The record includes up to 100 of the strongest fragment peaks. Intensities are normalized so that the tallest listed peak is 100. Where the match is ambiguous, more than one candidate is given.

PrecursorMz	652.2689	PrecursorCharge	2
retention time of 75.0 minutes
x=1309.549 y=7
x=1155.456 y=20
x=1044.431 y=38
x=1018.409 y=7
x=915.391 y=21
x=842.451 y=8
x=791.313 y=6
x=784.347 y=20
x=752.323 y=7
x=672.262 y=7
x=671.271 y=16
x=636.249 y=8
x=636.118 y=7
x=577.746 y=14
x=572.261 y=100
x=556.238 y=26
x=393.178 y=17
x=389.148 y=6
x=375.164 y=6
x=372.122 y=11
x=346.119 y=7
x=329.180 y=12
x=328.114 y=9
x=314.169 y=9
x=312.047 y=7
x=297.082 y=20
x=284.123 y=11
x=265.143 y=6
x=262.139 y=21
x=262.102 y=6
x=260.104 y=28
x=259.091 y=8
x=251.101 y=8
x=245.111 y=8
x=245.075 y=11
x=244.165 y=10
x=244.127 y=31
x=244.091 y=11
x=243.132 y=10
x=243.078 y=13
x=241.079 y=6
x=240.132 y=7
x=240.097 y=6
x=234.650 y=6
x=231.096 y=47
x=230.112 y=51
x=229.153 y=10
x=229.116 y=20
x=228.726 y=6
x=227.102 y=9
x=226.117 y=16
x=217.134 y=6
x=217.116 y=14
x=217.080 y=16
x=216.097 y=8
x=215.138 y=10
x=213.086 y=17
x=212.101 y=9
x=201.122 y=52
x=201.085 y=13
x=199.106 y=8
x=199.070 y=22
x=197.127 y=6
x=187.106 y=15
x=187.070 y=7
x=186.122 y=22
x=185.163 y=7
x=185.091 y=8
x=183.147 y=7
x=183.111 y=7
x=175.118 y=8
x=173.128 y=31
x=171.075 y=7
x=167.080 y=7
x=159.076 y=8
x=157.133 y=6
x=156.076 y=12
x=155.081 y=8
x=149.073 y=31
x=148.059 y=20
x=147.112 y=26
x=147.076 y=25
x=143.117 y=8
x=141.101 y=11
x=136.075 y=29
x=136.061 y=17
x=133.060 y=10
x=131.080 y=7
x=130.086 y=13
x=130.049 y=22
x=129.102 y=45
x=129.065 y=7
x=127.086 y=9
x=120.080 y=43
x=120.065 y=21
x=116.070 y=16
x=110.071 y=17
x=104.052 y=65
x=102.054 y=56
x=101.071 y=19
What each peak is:
M immonium 104.052
E immonium 102.054
y1-H2O+ 129.102
y8+ 1044.431
y2-H2O+ 244.127
Y immonium 136.075
b2+ 260.104
y1+ 147.112
y4+ 556.238
y2+ 262.139
y7+ 915.391
y9-NH3+ 1155.456
y6+ 784.347
Q immonium 101.071
y3+ 393.178
y5+ 671.271
y9-H2O++ 577.746
b2-NH3+ 243.078
y1-NH3+ 130.086
b3-NH3+ 372.122
y2-NH3+ 245.111
y3-H2O+ 375.164
b3+ 389.148
Proposed sequence: MQEMLDYMDK (confidence 0.99)
Formula: C54H86N12O19S3 | Share of listed intensity explained: 33% | Bonds covered: 8 of 9 | Species: Blautia producta | Neutral mass: 1302.523 Da | Order not shown by the fragments: M1-Q2

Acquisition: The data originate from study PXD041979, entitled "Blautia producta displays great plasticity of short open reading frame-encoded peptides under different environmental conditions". Sampled organism(s): Blautia producta ATCC 27340 = DSM 2950. Conditions of this sample: strain: DSM 2950; genome: CP039126; material: cells; time: exponential phase; medium: YCFA; extract: low-molecular-weight fraction, basic depletion (ACN/TEAB). Protease used: trypsin. For these spectra the fragmentation method was HCD.